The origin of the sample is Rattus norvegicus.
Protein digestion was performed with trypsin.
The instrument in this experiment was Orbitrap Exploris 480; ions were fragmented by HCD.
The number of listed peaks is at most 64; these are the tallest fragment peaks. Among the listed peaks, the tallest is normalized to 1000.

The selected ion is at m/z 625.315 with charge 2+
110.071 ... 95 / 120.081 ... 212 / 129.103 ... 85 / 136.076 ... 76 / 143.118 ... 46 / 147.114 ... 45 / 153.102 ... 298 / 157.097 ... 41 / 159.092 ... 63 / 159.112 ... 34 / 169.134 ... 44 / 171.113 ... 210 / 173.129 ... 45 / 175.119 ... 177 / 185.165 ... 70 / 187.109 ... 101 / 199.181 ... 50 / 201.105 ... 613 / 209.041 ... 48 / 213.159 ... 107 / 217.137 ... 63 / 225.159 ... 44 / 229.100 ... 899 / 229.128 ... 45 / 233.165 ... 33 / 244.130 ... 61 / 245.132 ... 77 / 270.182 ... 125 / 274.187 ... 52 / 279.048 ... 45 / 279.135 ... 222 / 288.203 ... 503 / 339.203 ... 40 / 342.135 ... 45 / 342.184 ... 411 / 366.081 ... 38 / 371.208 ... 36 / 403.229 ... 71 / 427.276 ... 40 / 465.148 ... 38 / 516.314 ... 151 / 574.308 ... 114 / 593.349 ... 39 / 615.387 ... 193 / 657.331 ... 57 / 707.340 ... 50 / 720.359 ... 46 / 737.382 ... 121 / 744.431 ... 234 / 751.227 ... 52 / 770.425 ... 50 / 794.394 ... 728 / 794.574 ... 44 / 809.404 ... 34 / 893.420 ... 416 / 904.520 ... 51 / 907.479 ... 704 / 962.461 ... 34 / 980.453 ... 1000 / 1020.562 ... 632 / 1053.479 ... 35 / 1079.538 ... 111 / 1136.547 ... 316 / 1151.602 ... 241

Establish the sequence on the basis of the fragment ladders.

For the precursor at m/z 625.315 in charge state 2+, the neutral mass is 1248.615 Da.

y ions in order from the C-terminus, measured from water plus a proton (19.018):
y1 175.119: +156.101 = R
y2 288.203: +113.084 = L/I
y3 403.229: +115.026 = D
y4 516.314: +113.085 = L/I
y5 615.387: +99.073 = V
y6 744.431: +129.044 = E
y7 893.420: +148.989 = C(+45.99)
y8 980.453: +87.033 = S
y ion 1136.547: +156.094 = a gap that could be R, or G + V
Step from the final y ion to the whole peptide (MH+): 113.08 = L/I

b series, N-terminal end first, starting from the mass of a proton (1.007):
b2 171.113: +170.106 = a gap that could be A + V, or G + L/I
b3 270.182: +99.069 = V

Across the two ladders, b 171.113 to the complement of y 1136.547: 57.03 = G

With a calculated mass of 1248.621 Da, LGVSC(+45.99)EVIDLR is the matched peptide. These steps cannot tell L from I.

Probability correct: 0.90
Assigned peaks: 175.119 = y(1); 288.203 = y(2); 403.229 = y(3); 516.314 = y(4); 615.387 = y(5); 744.431 = y(6); 893.420 = y(7); 980.453 = y(8); 1136.547 = y(10); 171.113 = b(2); 270.182 = b(3); 153.102 = b(2)-H2O; 339.203 = b(4)-H2O; 143.118 = a(2); 244.130 = internal-GVS; 366.081 = internal-SC(+45.99)E; 465.148 = internal-VSC(+45.99)E